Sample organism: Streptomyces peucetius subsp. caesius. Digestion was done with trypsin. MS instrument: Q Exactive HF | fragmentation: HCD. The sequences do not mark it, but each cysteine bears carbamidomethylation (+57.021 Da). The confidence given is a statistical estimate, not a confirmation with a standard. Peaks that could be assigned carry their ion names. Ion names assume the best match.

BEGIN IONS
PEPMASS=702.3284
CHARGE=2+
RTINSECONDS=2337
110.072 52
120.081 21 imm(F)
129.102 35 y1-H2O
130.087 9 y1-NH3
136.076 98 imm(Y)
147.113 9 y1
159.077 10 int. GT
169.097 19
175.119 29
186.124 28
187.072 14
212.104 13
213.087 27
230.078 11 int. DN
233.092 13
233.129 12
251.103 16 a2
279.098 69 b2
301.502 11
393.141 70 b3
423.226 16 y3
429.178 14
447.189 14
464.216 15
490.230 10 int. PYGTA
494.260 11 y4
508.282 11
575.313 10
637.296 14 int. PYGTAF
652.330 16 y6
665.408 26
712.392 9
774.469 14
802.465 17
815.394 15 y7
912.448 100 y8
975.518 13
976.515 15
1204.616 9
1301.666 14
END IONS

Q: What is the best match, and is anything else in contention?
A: YDNVPYGTAFEK
Confidence in the match: almost certain, 99%
Lower-ranked matches: none close

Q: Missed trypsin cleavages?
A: No missed cleavages.